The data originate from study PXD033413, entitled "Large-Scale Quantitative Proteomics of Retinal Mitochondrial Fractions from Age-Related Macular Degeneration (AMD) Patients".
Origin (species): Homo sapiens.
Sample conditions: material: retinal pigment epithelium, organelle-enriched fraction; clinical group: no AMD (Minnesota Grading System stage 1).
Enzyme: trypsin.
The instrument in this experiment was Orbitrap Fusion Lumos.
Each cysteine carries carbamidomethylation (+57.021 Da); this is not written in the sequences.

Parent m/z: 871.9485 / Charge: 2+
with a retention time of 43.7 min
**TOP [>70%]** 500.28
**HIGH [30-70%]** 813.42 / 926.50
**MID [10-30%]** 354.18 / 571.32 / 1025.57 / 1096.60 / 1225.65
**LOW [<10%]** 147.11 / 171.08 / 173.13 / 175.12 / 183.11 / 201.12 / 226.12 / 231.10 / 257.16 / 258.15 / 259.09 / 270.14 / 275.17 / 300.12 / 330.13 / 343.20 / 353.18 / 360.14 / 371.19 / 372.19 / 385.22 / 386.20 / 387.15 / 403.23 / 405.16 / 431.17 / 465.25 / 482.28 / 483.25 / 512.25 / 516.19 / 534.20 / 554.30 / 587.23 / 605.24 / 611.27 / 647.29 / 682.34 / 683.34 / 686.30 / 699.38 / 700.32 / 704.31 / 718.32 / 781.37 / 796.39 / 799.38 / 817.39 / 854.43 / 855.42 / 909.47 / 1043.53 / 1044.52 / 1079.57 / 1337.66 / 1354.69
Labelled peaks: 147.11: y1, 173.13: a2, 183.11: b2-H2O, 201.12: b2, 226.12: int. PQ, 231.10: int. TE, 257.16: y2-H2O, 258.15: y2-NH3, 259.09: int. EE, 270.14: b3-H2O, 275.17: y2, 330.13: int. EEA, 354.18: int. PQQ, 360.14: int. TEE, 371.19: b4-H2O, 385.22: y3-H2O, 386.20: y3-NH3, 403.23: y3, 405.16: int. SSTE, 431.17: int. TEEA, 483.25: y4-NH3, 500.28: y4, 554.30: y5-NH3, 571.32: y5, 647.29: b6, 682.34: y6-NH3, 699.38: y6, 700.32: b7-H2O, 718.32: b7, 796.39: y7-NH3, 799.38: b8-H2O, 813.42: y7, 817.39: b8, 909.47: y8-NH3, 926.50: y8, 1025.57: y9, 1044.52: b10, 1079.57: y10-NH3, 1096.60: y10, 1225.65: y11, 1337.66: y12-NH3, 1354.69: y12
Top candidate: LSSTEEAVLNQAPQQK
Probability correct: 0.99
Also possible: none
Mods: none
Matched intensity: 84%
Bond coverage: 13 of 15
Taxon: Homo sapiens